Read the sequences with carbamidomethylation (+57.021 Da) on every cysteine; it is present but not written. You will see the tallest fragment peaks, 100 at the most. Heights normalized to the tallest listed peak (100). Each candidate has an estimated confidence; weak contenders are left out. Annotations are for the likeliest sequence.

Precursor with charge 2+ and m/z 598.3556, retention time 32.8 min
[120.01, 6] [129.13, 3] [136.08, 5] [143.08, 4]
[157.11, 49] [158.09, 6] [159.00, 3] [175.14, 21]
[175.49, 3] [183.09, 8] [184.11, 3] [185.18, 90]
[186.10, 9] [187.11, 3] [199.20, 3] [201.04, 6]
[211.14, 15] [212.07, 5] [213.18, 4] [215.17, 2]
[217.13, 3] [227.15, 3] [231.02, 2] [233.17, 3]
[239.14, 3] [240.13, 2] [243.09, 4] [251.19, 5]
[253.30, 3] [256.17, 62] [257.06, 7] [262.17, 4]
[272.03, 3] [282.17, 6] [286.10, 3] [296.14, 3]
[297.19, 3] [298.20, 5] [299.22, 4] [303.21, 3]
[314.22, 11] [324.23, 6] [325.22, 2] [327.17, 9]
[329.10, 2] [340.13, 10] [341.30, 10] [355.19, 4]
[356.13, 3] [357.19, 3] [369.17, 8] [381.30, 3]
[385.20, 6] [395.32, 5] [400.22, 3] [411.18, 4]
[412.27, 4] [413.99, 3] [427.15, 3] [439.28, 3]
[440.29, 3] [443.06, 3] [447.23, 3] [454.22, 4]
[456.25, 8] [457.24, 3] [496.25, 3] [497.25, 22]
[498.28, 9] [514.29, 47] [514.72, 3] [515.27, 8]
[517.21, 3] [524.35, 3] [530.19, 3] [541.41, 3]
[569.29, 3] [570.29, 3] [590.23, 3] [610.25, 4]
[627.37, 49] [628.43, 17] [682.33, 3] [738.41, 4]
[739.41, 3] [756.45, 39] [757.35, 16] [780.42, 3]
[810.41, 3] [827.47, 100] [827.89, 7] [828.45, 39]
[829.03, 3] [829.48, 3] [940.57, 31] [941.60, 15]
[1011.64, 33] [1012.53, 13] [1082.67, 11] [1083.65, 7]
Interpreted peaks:
y1 +R: 175.14
y4 +PLE: 514.29
y5 +L: 627.37
y5²⁺: 314.22
y6 +E: 756.45
y7 +A: 827.47
y8 +L: 940.57
y9 +A: 1011.64
y10 +A: 1082.67
b2 +LA: 185.18
b3 +A: 256.17
b4 +L: 369.17
b6 +AE: 569.29
b7 +L: 682.33
y3-NH3: 400.22
y4-NH3: 497.25
y6-H2O: 738.41
y7-NH3: 810.41
a2: 157.11
a4: 341.30
y4-NH3 iso1: 498.28
y5 iso1: 628.43
y6 iso1: 757.35
y8 iso1: 941.60
y9 iso1: 1012.53
y10 iso1: 1083.65
Match: LAALAELPLER [99%]
Formula: C54H94N14O16
Precursor mass error: -0.5 ppm
Bond coverage: 8 of 10
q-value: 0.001
From protein: SAP domain-containing protein (CHLRE_15g635650v5, A0A0M5MUP5)
Order not fixed by the main ion series: P8-E10

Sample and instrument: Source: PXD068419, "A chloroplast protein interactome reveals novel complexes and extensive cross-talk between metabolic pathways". Sampled organism(s): Chlamydomonas reinhardtii. Digestion of the proteins employed trypsin. Run on Orbitrap Fusion Lumos. MS2 resolution: low (0.5 m/z tolerance).